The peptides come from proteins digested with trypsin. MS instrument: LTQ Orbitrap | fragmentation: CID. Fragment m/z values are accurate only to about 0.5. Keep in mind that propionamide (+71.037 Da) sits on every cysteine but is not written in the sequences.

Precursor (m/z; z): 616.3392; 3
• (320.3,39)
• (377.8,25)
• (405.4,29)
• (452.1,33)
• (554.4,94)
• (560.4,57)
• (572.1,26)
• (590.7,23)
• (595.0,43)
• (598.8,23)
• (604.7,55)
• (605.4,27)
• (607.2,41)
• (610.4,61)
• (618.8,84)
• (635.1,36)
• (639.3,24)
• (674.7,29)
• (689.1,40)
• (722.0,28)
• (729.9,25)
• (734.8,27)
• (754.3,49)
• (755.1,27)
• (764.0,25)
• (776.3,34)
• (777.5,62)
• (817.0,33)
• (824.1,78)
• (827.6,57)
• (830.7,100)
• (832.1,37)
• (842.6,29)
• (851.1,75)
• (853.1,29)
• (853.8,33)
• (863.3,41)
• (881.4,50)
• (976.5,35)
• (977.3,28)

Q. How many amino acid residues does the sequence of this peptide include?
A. Residues: 16.

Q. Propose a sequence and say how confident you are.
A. EALRPANEIVDHLLEK
P(correct): 99%

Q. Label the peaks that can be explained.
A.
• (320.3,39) n/a
• (377.8,25) y6^2
• (405.4,29) n/a
• (452.1,33) n/a
• (554.4,94) n/a
• (560.4,57) n/a
• (572.1,26) n/a
• (590.7,23) n/a
• (595.0,43) n/a
• (598.8,23) n/a
• (604.7,55) b11^2
• (605.4,27) y10^2
• (607.2,41) n/a
• (610.4,61) precursor-H2O^3
• (618.8,84) n/a
• (635.1,36) n/a
• (639.3,24) y5
• (674.7,29) n/a
• (689.1,40) n/a
• (722.0,28) n/a
• (729.9,25) b13^2
• (734.8,27) n/a
• (754.3,49) y6
• (755.1,27) n/a
• (764.0,25) n/a
• (776.3,34) n/a
• (777.5,62) n/a
• (817.0,33) n/a
• (824.1,78) y14^2
• (827.6,57) n/a
• (830.7,100) n/a
• (832.1,37) n/a
• (842.6,29) n/a
• (851.1,75) b15^2
• (853.1,29) n/a
• (853.8,33) n/a
• (863.3,41) n/a
• (881.4,50) b8
• (976.5,35) n/a
• (977.3,28) n/a

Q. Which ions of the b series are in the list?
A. b8, b11, b13 and b15.

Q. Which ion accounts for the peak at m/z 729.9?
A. m/z 729.9: b13^2, the first 13 residues (EALRPANEIVDHL), charge 2+.

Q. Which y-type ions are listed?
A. y5, y6, y10 and y14.